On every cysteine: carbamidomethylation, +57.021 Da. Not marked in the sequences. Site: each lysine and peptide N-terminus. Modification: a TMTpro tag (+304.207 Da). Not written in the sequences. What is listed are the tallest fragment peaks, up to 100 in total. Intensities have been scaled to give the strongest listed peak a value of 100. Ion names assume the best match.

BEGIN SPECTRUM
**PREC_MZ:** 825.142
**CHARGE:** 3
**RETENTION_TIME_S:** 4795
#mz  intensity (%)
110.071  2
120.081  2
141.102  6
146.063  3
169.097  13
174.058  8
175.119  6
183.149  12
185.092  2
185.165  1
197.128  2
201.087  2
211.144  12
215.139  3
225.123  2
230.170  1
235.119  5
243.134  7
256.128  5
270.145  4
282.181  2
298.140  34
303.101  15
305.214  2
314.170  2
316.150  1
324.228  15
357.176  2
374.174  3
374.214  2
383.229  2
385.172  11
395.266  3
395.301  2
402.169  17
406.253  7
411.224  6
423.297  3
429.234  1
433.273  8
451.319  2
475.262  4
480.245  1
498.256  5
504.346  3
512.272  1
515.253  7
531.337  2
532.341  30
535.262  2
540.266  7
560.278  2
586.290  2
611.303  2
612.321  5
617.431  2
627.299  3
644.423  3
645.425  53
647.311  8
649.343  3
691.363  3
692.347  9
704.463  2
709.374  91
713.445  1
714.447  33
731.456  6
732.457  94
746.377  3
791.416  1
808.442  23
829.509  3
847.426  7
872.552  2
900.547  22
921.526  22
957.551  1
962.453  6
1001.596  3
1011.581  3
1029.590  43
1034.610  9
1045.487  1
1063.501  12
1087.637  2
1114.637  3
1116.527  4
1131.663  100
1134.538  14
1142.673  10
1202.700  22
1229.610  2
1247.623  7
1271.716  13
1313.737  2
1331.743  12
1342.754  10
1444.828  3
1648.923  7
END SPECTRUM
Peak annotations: 110.071 -> H immonium; 141.102 -> internal-PA-CO; 169.097 -> internal-PA; 175.119 -> y1+; 183.149 -> internal-PI-CO; 185.092 -> internal-SP; 197.128 -> internal-VP; 201.087 -> internal-AE; 211.144 -> internal-PI; 215.139 -> internal-EL-CO; 225.123 -> internal-EL-H2O; 235.119 -> internal-PH; 243.134 -> internal-EL; 256.128 -> internal-SPA; 282.181 -> internal-API; 298.140 -> internal-PAE; 305.214 -> cleaved tag; 314.170 -> internal-AEL; 324.228 -> internal-PIL; 374.214 -> y3+; 385.172 -> internal-SPAE; 395.266 -> internal-APIL; 411.224 -> internal-PAEL; 423.297 -> internal-PILV; 433.273 -> b2+; 475.262 -> y4+; 504.346 -> a3+; 532.341 -> b3+; 535.262 -> internal-PHTAQ; 540.266 -> internal-PAELE; 611.303 -> internal-PAELEA; 612.321 -> y5+; 617.431 -> a4+; 645.425 -> b4+; 691.363 -> y6-H2O+; 692.347 -> y6-NH3+; 704.463 -> a5+; 709.374 -> y6+; 714.447 -> b5-H2O+; 732.457 -> b5+; 791.416 -> y7-NH3+; 808.442 -> y7+; 829.509 -> b6+; 872.552 -> a7+; 900.547 -> b7+; 921.526 -> y8+; 1001.596 -> a8+; 1011.581 -> b8-H2O+; 1029.590 -> b8+; 1034.610 -> y9+; 1114.637 -> y10-NH3+; 1131.663 -> y10+; 1142.673 -> b9+; 1202.700 -> y11+; 1271.716 -> b10+; 1313.737 -> y12-H2O+; 1331.743 -> y12+; 1342.754 -> b11+; 1444.828 -> y13+
Proposed sequence: GAVISPAELEAPILVPHTAQR
Probability correct: 99%
Other possibilities: n/a
PTMs: only the fixed ones
Formula: C105[13C]7H186N28[15N]2O32
Monoisotopic mass: 2472.4025 Da
Bond coverage: 18 of 20
From protein: Vacuolar protein sorting-associated protein 52 homolog (Vps52, O55166)
Precursor neutral mass: 2472.404 Da
Order not fixed by the main ion series: G1-A2, A19-Q20

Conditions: Taxon: Rattus norvegicus. The sample: material: hippocampus; time: aged (70 weeks old at start); tmt mix: ethanol gavage and water gavage rats; fraction: 3. Proteins were subjected to digestion with trypsin. Measurements were performed with Q Exactive HF as the instrument.